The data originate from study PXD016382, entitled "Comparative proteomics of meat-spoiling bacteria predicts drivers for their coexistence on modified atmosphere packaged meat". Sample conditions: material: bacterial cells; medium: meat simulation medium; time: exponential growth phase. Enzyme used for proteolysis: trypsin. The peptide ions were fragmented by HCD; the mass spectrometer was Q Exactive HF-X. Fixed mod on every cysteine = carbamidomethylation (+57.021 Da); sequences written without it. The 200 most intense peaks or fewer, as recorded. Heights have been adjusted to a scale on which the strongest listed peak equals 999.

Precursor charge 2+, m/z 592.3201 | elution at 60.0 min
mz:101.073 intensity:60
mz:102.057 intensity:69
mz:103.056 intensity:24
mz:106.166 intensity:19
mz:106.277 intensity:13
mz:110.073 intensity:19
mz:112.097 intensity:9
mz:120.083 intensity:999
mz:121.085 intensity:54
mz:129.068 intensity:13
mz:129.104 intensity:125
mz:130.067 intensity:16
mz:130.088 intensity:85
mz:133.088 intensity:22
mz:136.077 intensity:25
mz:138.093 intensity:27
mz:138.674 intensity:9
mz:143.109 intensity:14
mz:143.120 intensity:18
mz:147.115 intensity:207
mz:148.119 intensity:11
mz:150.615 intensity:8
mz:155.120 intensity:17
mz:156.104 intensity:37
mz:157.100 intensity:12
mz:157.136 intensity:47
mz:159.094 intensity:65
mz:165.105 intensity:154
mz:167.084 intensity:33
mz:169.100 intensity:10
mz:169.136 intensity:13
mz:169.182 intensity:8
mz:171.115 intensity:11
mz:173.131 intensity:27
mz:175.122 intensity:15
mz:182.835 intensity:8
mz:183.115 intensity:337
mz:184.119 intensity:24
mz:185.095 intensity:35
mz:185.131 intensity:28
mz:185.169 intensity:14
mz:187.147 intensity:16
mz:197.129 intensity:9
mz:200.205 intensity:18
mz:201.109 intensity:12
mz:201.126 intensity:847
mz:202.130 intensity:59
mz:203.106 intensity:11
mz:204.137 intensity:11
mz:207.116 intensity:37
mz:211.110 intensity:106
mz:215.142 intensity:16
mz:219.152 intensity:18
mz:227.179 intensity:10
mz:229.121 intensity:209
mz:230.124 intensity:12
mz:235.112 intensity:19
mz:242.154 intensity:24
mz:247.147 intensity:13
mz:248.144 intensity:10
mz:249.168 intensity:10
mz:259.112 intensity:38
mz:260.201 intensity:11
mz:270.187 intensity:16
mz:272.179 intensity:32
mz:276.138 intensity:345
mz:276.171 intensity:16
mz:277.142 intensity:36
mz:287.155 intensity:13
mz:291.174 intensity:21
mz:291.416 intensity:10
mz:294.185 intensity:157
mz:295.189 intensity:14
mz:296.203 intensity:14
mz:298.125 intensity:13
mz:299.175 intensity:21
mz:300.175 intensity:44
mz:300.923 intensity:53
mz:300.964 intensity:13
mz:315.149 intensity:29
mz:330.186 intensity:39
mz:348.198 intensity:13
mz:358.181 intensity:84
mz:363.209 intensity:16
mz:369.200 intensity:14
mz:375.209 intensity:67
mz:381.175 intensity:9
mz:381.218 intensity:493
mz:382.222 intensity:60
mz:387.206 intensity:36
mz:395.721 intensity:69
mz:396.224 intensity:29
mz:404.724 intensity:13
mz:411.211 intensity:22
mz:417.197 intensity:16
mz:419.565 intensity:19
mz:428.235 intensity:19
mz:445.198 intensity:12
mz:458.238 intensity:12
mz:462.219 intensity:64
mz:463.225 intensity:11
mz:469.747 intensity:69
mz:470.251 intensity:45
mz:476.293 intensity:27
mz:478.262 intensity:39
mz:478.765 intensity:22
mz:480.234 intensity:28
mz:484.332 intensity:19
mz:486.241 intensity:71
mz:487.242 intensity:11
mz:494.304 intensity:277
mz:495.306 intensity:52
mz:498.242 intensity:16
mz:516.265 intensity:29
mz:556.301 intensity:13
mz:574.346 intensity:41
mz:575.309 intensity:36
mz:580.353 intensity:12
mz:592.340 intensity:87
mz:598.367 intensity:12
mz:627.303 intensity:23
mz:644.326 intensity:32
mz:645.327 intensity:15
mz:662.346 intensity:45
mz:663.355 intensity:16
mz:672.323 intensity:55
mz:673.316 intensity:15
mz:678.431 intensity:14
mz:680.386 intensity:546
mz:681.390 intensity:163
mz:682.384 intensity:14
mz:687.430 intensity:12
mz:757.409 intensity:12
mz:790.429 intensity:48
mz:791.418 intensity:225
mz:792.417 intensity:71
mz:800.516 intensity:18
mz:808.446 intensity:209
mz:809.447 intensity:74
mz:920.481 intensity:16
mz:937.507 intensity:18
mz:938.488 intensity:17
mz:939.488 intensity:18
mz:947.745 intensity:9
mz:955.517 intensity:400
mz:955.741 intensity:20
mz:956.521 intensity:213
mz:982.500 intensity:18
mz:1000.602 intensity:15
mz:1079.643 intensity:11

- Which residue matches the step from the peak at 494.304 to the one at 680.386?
  With a residue mass of 186.079, tryptophan (W) matches the gap of 186.082.

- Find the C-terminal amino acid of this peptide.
  K = lysine.

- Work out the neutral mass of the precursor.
  1182.626 Da; that is (m/z − 1.00728) times 2.

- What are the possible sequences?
  1. EVFQWLSFK, probability 0.99

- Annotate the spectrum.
  120.083 F immonium | 201.126 a2 | 680.386 y5 | 381.218 y3 | 955.517 y7 | 276.138 internal-FQ | 494.304 y4 | 791.418 y6-NH3 | 956.521 y7 iso1 | 808.446 y6 | 229.121 b2 | 147.115 y1 | 681.390 y5 iso1 | 294.185 y2 | 129.104 y1-H2O | 211.110 b2-H2O | 130.088 y1-NH3 | 358.181 b3-H2O | 809.447 y6 iso1 | 486.241 b4-H2O | 792.417 y6-NH3 iso1 | 395.721 y6-H2O 2+ | 469.747 y7-NH3 2+ | 102.057 a1 | 375.209 internal-VFQ | 159.094 W immonium | 462.219 internal-FQW | 101.073 Q immonium | 382.222 y3 iso1 | 202.130 a2 iso1 | 672.323 b5-H2O | 121.085 F immonium iso1 | 495.306 y4 iso1 | 790.429 y6-H2O | 470.251 y7-NH3 2+ iso1 | 300.175 internal-WL | 478.262 y7 2+ | 207.116 internal-SF-CO | 575.309 internal-FQWL | 277.142 internal-FQ iso1 | 387.206 internal-WLS | 272.179 internal-WL-CO | 396.224 y6-H2O 2+ iso1 | 315.149 internal-QW | 476.293 y4-H2O | 478.765 y7 2+ iso1 | 428.235 internal-QWL | 235.112 internal-SF | 939.488 y7-NH3 iso1 | 937.507 y7-H2O | 219.152 internal-VF-CO | 938.488 y7-NH3 | 363.209 y3-H2O | 369.200 internal-WLS-H2O | 295.189 y2 iso1 | 247.147 internal-VF | 404.724 y6 2+ | 348.198 a3 | 287.155 internal-QW-CO | 230.124 b2 iso1 | 148.119 y1 iso1 | 463.225 internal-FQW iso1 | 487.242 b4-H2O iso1 | 248.144 internal-FQ-CO

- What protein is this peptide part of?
  Acetyltransferase (CNY62_03100, A0A291KJG0, Brochothrix thermosphacta), residues 361 to 369 (not unique: other genes encoding it, 1).

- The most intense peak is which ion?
  m/z 120.083 represents F immonium, namely the immonium ion of phenylalanine.

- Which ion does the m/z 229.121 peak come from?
  m/z: 229.121 | Ion: b2 | Description: the first 2 residues (EV), charge 1+